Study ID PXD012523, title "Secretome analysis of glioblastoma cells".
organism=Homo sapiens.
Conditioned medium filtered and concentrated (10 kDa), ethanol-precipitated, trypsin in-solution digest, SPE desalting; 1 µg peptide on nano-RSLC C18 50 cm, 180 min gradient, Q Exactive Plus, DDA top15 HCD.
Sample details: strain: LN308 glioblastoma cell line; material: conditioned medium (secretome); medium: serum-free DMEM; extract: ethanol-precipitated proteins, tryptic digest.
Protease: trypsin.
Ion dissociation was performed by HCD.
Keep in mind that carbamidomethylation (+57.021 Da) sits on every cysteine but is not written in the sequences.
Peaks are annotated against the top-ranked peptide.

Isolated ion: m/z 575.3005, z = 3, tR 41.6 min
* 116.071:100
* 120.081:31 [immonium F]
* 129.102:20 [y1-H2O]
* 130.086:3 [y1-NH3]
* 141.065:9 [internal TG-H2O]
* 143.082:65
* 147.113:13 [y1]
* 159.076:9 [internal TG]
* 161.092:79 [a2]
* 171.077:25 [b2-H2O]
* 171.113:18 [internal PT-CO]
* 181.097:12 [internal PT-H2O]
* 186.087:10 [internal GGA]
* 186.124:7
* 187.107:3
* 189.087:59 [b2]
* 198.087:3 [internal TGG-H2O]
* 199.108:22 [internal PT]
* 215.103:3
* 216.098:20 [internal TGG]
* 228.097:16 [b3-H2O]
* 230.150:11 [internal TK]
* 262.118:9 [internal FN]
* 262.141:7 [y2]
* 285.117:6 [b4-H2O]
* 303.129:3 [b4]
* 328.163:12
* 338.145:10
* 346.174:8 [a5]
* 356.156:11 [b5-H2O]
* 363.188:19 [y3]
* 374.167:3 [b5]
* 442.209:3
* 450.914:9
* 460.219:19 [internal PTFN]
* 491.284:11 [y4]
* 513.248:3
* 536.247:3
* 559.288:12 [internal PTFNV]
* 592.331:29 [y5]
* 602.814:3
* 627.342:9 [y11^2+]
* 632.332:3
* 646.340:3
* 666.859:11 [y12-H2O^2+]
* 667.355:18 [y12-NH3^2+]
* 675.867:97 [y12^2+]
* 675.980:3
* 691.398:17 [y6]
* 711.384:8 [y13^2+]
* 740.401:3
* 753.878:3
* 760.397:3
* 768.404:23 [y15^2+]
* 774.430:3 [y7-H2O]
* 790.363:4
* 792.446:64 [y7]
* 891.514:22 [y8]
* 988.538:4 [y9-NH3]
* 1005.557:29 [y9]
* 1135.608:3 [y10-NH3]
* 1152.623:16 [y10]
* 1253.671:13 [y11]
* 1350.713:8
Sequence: STGGAPTFNVTVTKTDK, probability 99%
Modified residues: none
Explained intensity: 77%
Order taken from the database: S1-T2